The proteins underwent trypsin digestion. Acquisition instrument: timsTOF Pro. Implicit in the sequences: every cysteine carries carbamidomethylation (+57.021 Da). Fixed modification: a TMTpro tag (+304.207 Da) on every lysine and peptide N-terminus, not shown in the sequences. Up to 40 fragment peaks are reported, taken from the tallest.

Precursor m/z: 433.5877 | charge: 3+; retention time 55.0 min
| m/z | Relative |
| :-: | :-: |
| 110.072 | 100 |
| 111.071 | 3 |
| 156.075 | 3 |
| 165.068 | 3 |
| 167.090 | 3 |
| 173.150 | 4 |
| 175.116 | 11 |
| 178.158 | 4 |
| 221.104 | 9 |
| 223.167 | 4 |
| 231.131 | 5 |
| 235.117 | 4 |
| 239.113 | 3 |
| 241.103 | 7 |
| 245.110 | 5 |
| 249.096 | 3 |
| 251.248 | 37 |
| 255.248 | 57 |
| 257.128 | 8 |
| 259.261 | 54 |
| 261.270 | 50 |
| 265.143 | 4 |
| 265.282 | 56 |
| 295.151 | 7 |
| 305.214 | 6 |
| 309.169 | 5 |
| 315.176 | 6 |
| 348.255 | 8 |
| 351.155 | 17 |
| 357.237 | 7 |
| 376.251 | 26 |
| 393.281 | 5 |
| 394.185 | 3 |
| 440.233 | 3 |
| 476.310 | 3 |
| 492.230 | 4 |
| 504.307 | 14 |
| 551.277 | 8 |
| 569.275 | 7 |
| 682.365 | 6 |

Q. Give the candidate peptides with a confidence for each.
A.
1. AQLLEQHR 99%

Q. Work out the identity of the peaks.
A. [(110.072, "imm(H)"), (175.116, "y1"), (295.151, "y2-NH3"), (305.214, "cleaved tag"), (348.255, "a1"), (376.251, "b1"), (440.233, "y3"), (476.310, "a2"), (504.307, "b2"), (569.275, "y4"), (682.365, "y5")]

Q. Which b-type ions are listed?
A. b1 and b2.

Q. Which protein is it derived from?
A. Multifunctional protein CAD (Cad, A0A9J7GDP4), residues 847 to 854; it is shared, with other genes numbering 1.

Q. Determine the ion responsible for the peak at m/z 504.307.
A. The annotation at m/z 504.307 is b2, which stands for the first 2 residues (AQ), charge 1+.